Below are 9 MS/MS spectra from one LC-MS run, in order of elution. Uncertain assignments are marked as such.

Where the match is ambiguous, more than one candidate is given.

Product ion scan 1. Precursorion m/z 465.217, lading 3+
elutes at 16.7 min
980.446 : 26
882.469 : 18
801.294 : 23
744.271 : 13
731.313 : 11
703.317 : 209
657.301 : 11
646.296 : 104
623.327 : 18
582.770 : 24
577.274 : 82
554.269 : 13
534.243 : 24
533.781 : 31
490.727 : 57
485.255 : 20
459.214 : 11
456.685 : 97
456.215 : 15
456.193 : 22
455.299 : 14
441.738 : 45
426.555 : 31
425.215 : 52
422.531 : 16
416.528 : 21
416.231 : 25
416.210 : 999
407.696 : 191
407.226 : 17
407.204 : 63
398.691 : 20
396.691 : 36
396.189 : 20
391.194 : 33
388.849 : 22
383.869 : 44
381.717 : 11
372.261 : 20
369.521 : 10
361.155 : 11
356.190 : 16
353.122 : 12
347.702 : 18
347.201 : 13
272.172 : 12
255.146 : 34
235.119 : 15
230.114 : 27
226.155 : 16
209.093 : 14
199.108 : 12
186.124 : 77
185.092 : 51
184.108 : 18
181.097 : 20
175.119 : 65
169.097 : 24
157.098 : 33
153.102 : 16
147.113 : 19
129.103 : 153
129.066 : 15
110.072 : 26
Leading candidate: GATPSPSNET[Phospho]PKK 0.80; or GATPSPS[Phospho]NETPKK 0.10
The doubt is over which residue is modified.
Annotated peaks for the first candidate: 129.066: b2, 129.103: y1-H2O, 147.113: y1, 230.114: b3, 372.261: y3, 388.849: y10^3, 396.189: b5-H2O, 422.531: y11^3, 441.738: y8-H3PO4^2, 455.299: y4-H3PO4, 459.214: prec-H2O^3, 485.255: y9-H3PO4^2, 490.727: y8^2, 533.781: y10-H3PO4^2, 534.243: y9^2, 582.770: y10^2, 882.469: y8-H3PO4, 980.446: y8

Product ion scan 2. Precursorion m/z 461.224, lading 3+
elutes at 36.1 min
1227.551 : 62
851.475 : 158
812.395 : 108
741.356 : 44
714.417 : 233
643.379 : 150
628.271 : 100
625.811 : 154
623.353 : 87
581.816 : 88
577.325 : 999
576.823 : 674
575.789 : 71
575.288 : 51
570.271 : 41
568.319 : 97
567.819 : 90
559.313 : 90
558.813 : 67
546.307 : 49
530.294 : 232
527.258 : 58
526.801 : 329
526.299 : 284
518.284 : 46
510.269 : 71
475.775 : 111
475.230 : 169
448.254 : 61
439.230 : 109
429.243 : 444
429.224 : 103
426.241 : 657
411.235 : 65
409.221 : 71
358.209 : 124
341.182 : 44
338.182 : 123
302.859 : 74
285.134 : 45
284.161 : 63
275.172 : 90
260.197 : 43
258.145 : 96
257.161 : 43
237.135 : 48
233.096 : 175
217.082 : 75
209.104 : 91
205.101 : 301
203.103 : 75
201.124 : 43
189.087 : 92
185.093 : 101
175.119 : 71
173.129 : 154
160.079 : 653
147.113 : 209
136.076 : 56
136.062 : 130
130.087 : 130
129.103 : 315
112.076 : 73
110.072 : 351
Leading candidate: MTTVHAITAT[Phospho]QK 0.95
Modifications: phosphorylation on T10
Monoisotopic mass: 1380.6473 Da
Annotated peaks: 110.072: immonium H, 129.103: y1-H2O, 130.087: y1-NH3, 147.113: y1, 173.129: internal TV-CO, 185.093: internal TT-H2O, 201.124: internal TV, 203.103: internal TT, 205.101: a2, 209.104: internal HA, 233.096: b2, 237.135: internal VH, 257.161: y2-H2O, 258.145: y2-NH3, 275.172: y2, 338.182: internal TVH, 358.209: y3-H3PO4, 409.221: internal TVHA, 426.241: y8-H3PO4^2, 429.243: y4-H3PO4, 439.230: internal TTVH, 475.230: y8^2, 475.775: y9-H3PO4^2, 526.299: y10-H3PO4^2, 526.801: y10-H3PO4^2+i, 530.294: y5-H3PO4, 570.271: b5, 575.288: y10^2, 575.789: y10^2+i, 576.823: y11-H3PO4^2, 625.811: y11^2, 628.271: y5, 643.379: y6-H3PO4, 714.417: y7-H3PO4, 741.356: y6, 812.395: y7, 851.475: y8-H3PO4

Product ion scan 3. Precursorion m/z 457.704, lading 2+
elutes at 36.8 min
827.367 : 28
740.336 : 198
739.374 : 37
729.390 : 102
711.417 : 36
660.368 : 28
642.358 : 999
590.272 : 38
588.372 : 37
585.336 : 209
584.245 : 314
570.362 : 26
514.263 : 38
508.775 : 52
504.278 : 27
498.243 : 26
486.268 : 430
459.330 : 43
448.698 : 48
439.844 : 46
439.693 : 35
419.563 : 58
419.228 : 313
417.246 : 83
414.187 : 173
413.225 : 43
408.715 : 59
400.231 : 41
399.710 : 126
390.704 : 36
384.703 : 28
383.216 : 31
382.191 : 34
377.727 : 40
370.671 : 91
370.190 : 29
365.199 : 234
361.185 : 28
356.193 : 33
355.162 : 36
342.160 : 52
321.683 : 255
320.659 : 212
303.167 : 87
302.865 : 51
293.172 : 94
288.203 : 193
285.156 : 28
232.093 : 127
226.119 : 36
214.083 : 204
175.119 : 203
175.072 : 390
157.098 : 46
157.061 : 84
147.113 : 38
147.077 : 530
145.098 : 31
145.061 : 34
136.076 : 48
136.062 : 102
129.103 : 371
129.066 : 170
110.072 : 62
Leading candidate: SSGVS[Phospho]EIR 0.99
Modifications: phosphorylation on S5
Monoisotopic mass: 913.3906 Da
Annotated peaks: 129.103: internal GV-CO, 145.061: internal SG, 147.077: a2, 157.061: b2-H2O, 157.098: internal GV, 175.072: b2, 175.119: y1, 214.083: b3-H2O, 232.093: b3, 288.203: y2, 293.172: y5-H3PO4^2, 321.683: y6-H3PO4^2, 342.160: y5^2, 365.199: y7-H3PO4^2, 370.671: y6^2, 408.715: prec-H3PO4^2, 414.187: y7^2, 417.246: y3, 448.698: prec-H2O^2, 486.268: y4-H3PO4, 584.245: y4, 585.336: y5-H3PO4, 642.358: y6-H3PO4, 729.390: y7-H3PO4, 740.336: y6, 827.367: y7

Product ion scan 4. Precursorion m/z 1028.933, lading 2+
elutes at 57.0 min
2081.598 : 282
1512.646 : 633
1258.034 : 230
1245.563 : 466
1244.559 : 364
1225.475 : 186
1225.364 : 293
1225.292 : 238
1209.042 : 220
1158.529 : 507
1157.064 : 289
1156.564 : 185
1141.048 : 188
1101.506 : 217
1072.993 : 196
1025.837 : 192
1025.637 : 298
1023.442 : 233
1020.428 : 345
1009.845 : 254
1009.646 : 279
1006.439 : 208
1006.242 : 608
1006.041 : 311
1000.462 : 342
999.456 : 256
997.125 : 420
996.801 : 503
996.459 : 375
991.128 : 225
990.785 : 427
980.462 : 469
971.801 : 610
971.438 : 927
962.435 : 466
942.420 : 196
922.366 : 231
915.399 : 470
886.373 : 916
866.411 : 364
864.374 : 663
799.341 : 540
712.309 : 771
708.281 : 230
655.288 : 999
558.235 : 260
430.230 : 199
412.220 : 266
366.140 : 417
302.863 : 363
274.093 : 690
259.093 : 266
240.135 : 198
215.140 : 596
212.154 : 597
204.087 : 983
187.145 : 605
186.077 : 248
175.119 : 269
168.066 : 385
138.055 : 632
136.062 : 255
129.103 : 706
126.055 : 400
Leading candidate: TLSQS[Phospho]SESGTLSSGPPGHTM[Oxidation] 0.50; or TLSQSS[Phospho]ESGTLSSGPPGHTM[Oxidation] 0.20; or TLSQS[Phospho]SESGTLSSGPP[Oxidation]GHTM 0.10; or something unlisted 0.20
The doubt is over which residue is modified.
Annotated peaks for the first candidate: 187.145: a2, 215.140: b2, 412.220: b4-H2O, 430.230: b4, 558.235: y5, 655.288: y6, 712.309: y7, 799.341: y8, 886.373: y9, 999.456: y10, 1020.428: prec-NH3^2, 1244.559: y13, 1245.563: y13+i

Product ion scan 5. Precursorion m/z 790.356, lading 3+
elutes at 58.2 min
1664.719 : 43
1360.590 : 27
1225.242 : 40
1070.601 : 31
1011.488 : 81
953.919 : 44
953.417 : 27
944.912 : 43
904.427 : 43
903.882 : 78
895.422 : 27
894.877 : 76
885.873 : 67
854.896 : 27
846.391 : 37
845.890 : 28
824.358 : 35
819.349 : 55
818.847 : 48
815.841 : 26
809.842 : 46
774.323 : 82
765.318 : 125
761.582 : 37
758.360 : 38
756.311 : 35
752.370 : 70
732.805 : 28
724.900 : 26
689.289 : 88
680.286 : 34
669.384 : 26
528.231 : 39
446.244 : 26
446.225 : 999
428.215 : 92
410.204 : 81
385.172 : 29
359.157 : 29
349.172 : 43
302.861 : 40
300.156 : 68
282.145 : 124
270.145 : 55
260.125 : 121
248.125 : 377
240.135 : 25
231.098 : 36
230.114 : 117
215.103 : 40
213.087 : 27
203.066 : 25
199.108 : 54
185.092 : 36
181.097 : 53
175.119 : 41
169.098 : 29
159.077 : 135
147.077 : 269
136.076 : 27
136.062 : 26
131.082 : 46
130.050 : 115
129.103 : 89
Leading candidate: SATPATDGRAT[Phospho]PATEESTVPTTQ 0.75; or SATPATDGRATPAT[Phospho]EESTVPTTQ 0.05; or something unlisted 0.20
The doubt is over which residue is modified.
Annotated peaks for the first candidate: 130.050: y1-NH3, 131.082: a2, 147.077: y1, 159.077: b2, 169.098: internal PA, 181.097: internal TP-H2O, 199.108: internal TP, 230.114: y2-H2O, 231.098: y2-NH3, 248.125: y2, 260.125: b3, 270.145: internal ATP, 282.145: internal PTT-H2O, 300.156: internal PTT, 349.172: y3, 385.172: internal PATD, 410.204: b5-H2O, 428.215: b5, 446.225: y4, 528.231: internal PATEE, 809.842: b16-H2O^2, 818.847: b16^2, 819.349: b16^2+i, 903.882: b18-H2O^2, 953.417: b19-H2O^2, 953.919: b19-H2O^2+i, 1011.488: b11-H3PO4, 1360.590: b14-H2O

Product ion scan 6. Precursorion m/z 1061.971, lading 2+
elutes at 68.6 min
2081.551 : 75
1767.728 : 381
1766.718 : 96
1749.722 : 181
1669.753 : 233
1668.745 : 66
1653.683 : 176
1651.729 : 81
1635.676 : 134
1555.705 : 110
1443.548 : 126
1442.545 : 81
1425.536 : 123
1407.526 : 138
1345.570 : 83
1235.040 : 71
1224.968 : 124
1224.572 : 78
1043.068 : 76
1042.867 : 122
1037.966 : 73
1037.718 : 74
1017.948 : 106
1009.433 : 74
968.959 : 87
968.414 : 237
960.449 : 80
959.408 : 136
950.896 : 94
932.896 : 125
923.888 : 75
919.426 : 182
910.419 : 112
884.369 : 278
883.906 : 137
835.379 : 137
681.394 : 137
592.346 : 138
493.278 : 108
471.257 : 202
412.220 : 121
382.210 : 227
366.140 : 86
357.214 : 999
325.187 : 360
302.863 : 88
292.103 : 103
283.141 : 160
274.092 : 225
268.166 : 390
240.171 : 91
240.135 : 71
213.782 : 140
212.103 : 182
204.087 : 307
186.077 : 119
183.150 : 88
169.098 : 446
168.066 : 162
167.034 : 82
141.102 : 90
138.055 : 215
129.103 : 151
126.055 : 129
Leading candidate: EKEAAGGNDSSGATS[Phospho]PINPAVA 0.25; or EKEAAGGNDSS[Phospho]GATSPINPAVA 0.20; or EKEAAGGNDSSGAT[Phospho]SPINPAVA 0.10; or something unlisted 0.45
The doubt is over which residue is modified.
Annotated peaks for the first candidate: 240.135: b2-H2O, 268.166: internal PAV, 283.141: internal NPA, 325.187: internal PIN, 357.214: y4, 382.210: internal NPAV, 471.257: y5, 493.278: internal PINPA, 592.346: internal PINPAV, 681.394: y7, 923.888: b19-NH3^2, 959.408: b10, 1442.545: b15, 1443.548: b15+i, 1668.745: b18-H3PO4, 1766.718: b18

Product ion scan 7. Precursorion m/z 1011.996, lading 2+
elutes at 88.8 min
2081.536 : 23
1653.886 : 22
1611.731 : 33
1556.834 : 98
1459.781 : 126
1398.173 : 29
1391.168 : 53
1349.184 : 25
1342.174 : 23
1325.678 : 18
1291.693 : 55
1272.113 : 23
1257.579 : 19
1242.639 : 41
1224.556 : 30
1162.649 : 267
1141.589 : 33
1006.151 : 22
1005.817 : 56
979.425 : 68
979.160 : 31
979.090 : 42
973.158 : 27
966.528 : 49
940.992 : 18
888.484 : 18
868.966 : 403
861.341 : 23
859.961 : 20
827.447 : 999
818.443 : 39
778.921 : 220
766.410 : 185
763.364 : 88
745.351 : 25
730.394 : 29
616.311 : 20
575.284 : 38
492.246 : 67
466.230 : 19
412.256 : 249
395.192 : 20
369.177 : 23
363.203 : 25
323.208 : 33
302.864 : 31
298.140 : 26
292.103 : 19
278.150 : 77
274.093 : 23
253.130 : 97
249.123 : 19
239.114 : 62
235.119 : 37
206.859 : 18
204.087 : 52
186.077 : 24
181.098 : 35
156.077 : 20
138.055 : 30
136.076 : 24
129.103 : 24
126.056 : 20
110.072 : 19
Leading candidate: S[Phospho]TTPPPAEPVSLPQEPPKA 0.60; or STT[Phospho]PPPAEPVSLPQEPPKA 0.25; or something unlisted 0.15
The doubt is over which residue is modified.
Annotated peaks for the first candidate: 298.140: internal PAE, 323.208: internal PPK, 363.203: internal PPPA, 369.177: b4-H3PO4, 395.192: internal PPAE, 412.256: y4, 466.230: b5-H3PO4, 492.246: internal PPPAE, 730.394: y14^2, 763.364: b8-H3PO4, 766.410: y7, 778.921: y15^2, 818.443: y16-H2O^2, 827.447: y16^2, 861.341: b8, 868.966: y17-H2O^2, 966.528: y9, 1162.649: y11, 1257.579: b12, 1291.693: y12, 1459.781: y14, 1556.834: y15, 1611.731: b15, 1653.886: y16

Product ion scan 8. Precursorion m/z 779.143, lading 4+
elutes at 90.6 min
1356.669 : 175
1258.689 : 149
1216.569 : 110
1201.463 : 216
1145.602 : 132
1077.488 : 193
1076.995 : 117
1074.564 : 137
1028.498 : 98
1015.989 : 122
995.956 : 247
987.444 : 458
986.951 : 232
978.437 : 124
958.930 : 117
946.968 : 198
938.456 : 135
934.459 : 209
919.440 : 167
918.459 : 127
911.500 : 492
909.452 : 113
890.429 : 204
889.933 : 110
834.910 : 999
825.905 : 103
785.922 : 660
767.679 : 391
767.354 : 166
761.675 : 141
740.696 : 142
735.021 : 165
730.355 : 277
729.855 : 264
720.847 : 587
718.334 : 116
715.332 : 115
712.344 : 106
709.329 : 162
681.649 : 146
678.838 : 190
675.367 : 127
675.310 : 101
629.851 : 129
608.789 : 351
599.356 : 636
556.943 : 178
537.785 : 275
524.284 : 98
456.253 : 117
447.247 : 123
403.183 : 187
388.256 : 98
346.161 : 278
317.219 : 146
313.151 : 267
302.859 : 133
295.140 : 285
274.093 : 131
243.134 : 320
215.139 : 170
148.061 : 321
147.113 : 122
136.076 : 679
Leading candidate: ATPPPPPLPSQYAQPSQPVTSASLHIHS[Phospho]K 0.20; or ATPPPPPLPSQYAQPSQPVTS[Phospho]ASLHIHSK 0.15; or ATPPPPPLPSQYAQPSQPVTSAS[Phospho]LHIHSK 0.15; or ATPPPPPLPSQYAQPSQPVT[Phospho]SASLHIHSK 0.10; or something unlisted 0.40
The doubt is over which residue is modified.
Annotated peaks for the first candidate: 136.076: immonium Y, 147.113: y1, 295.140: internal PSQ-H2O, 313.151: internal PSQ, 556.943: y15^3, 599.356: internal PPPPPL, 629.851: y12-H3PO4^2, 675.310: internal PSQYAQ, 678.838: y12^2, 785.922: y15-H3PO4^2, 825.905: y15-H2O^2, 834.910: y15^2, 889.933: y16-H2O^2, 890.429: y16-NH3^2, 934.459: y17^2, 1015.989: y18^2, 1258.689: y12-H3PO4, 1356.669: y12

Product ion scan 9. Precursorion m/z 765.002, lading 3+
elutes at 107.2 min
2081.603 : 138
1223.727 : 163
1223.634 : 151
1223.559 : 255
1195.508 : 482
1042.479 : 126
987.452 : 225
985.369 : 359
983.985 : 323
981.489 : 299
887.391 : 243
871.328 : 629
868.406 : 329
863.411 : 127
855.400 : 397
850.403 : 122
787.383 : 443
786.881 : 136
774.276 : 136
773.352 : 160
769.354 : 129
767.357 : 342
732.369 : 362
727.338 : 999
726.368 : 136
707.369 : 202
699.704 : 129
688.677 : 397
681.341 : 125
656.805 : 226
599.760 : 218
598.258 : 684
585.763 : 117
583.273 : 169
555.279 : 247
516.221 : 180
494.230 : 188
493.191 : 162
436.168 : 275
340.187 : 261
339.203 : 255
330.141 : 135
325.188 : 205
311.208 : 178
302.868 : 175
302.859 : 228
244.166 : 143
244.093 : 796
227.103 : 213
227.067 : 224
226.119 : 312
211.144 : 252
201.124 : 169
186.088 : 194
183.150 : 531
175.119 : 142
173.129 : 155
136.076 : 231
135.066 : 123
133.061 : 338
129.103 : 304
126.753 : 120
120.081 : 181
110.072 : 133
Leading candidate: DQPEIWGSGQPINPSM[Oxidation]ES[Phospho]PK 0.85; or something unlisted 0.15
Modifications: oxidation on M16 and phosphorylation on S18
Monoisotopic mass: 2291.9770 Da
Annotated peaks: 129.103: y1-H2O, 227.067: b2-NH3, 244.093: b2, 244.166: y2, 325.188: internal PIN, 330.141: internal GSGQ, 339.203: internal QPI, 340.187: internal PEI, 436.168: y7^2, 493.191: y8^2, 555.279: a5, 583.273: b5, 598.258: y10^2, 769.354: b6, 773.352: y7-H3PO4, 774.276: y6, 863.411: y16-H3PO4^2, 871.328: y7, 887.391: y8-H3PO4, 985.369: y8, 1195.508: y10

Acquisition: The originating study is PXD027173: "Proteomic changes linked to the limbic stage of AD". Species: Homo sapiens. Cryostat sections lysed in SDS/DTT, alkylated, ethanol precipitated; lysines chemically acetylated with NAS-d3 for global/acetylome, or Fe(III)-IMAC phosphopeptide enrichment; tryptic digestion; nanoLC C18 on Q Exactive HF-X, top20 or top15 DDA. Experimental condition: material: brain tissue, entorhinal cortex; clinical group: Alzheimer's disease (Braak stage III-IV); extract: Fe(III)-IMAC phosphopeptide enrichment. Enzyme used for proteolysis: trypsin. MS2 fragmentation method: HCD.